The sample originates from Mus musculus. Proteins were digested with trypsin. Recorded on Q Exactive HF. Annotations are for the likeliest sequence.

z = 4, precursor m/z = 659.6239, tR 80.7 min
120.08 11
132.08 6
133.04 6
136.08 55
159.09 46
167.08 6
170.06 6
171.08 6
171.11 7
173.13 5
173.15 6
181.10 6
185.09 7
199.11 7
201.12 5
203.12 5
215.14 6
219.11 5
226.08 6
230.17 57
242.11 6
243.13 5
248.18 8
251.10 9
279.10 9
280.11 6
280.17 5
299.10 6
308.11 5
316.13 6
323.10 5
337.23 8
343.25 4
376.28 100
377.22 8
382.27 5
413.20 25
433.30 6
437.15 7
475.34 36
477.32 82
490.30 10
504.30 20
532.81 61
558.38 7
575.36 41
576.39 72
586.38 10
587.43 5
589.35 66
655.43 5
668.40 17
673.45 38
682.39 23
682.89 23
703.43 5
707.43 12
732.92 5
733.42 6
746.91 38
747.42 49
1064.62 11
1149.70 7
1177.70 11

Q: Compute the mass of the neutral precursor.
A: It comes to 2634.466 Da, via (m/z − 1.00728) × 4.

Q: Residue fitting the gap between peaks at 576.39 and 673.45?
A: Gap: 97.06 | Match: proline (P) | Residue mass: 97.05

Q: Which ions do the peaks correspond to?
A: y1 = 376.28 | y2 = 475.34 | y3 = 576.39 | y4 = 673.45 | y4++ = 337.23 | b1 = 587.43 | b5++ = 504.30 | b6 = 1064.62 | b6++ = 532.81 | b7 = 1177.70 | b7++ = 589.35 | b8++ = 682.39 | b9++ = 746.91 | y3-H2O = 558.38 | y4-H2O = 655.43 | a7 = 1149.70 | int(GL) = 171.11 | int(TV-CO) = 173.13 | int(PT-H2O) = 181.10 | int(PT) = 199.11 | int(TV) = 201.12 | int(EI-CO) = 215.14 | int(EI) = 243.13 | int(WE) = 316.13 | imm F = 120.08 | imm W = 159.09 | intact tag = 230.17 | b8++ M+1 = 682.89 | b9++ M+1 = 747.42

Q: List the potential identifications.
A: [TMT6plex]-K[TMT6plex]GFSEGLWEIENNPTVK[TMT6plex]
Chance of being right: 0.99

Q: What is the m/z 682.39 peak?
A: It is b8++ at m/z 682.39: the first 8 residues (KGFSEGLW), charge 2+.

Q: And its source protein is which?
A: Hepatoma-derived growth factor (Hdgf, P51859), residues 80 to 96.